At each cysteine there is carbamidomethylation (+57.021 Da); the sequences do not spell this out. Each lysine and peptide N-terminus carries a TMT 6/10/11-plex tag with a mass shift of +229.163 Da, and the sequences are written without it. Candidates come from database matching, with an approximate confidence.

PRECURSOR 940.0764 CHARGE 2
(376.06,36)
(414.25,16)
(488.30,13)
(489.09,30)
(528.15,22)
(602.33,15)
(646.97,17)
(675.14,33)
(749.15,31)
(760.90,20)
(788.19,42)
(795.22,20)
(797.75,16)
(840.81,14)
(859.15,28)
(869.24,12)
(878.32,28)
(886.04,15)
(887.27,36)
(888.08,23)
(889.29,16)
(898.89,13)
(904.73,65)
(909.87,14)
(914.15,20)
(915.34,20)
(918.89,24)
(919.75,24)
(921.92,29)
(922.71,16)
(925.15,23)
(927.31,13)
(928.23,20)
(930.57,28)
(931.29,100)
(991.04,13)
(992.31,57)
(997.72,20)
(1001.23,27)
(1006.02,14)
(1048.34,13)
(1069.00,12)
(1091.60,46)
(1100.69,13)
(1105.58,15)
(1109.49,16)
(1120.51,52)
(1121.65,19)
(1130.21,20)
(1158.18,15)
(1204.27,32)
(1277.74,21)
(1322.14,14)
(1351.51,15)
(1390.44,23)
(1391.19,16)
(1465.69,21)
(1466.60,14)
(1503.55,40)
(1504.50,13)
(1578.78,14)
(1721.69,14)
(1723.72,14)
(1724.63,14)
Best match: ALNFLVNEFLLK - near certain, 99%
Modified residues: only the fixed ones | Formula: C85[13C]8H149N17[15N]2O21 | Calculated monoisotopic mass: 1878.1385 Da | Intensity explained: 49% | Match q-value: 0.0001 | Species: Mus musculus | Precursor neutral mass: 1878.138 Da | Residues whose order the peaks leave open: none
Explained peaks: y1 = 376.06 | b2 = 414.25 | y2 = 489.09 | b3 = 528.15 | y3 = 602.33 | b4 = 675.14 | y4 = 749.15 | b5 = 788.19 | b6-H2O = 869.24 | y5 = 878.32 | b6 = 887.27 | b6 isotope = 888.08 | precursor-H2O^2 = 931.29 | y6 = 992.31 | b7 = 1001.23 | y7 = 1091.60 | b8 = 1130.21 | y8 = 1204.27 | y9 = 1351.51 | b10 = 1390.44 | y10 = 1465.69 | y10 isotope = 1466.60 | b11 = 1503.55 | b11 isotope = 1504.50 | y11 = 1578.78

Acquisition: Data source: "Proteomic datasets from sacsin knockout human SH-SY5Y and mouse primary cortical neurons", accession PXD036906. The biological source of the sample is Mus musculus. Cleaved with trypsin. Fragmentation: CID. Low-resolution MS/MS; allow 0.5 m/z on fragment masses.